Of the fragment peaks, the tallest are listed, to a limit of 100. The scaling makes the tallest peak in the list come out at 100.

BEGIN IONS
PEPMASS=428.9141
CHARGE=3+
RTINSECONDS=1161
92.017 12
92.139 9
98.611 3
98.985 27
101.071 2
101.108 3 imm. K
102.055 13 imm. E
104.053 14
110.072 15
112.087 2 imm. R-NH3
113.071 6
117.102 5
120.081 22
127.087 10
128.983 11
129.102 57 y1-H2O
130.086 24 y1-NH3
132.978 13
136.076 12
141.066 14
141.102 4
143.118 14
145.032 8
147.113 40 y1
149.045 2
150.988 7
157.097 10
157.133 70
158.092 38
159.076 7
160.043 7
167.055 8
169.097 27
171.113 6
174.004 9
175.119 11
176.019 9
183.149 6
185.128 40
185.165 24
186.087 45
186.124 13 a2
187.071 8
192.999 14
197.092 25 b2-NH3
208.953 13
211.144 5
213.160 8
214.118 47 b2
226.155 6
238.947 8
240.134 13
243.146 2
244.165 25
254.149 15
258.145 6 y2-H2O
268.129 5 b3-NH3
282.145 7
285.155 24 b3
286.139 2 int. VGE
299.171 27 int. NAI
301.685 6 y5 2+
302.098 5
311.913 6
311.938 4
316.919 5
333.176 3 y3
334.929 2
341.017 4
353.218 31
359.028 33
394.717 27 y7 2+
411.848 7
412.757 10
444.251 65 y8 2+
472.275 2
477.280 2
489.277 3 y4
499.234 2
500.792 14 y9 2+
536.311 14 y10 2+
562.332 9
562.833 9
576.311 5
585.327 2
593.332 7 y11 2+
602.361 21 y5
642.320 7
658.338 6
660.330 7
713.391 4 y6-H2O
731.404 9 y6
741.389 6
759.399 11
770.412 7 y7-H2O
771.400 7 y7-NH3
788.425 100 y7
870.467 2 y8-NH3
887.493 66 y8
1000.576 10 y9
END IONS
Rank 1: VNAIVGELRGEK - very high
Calculated monoisotopic mass: 1283.7197 Da
Matched intensity: 44%
Backbone bonds with an ion: 10 of 11
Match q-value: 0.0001
Protein's organism: Roseburia intestinalis
Order taken from the database: G10-E11

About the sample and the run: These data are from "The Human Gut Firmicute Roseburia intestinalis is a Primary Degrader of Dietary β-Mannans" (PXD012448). Sampled organism(s): Roseburia intestinalis L1-82. The sample: strain: L1-82; genome: PRJNA30005; medium: YCFA with 0.5% glucose; time: mid-exponential phase. Digest: trypsin. Acquisition details: instrument Q Exactive, fragmentation HCD.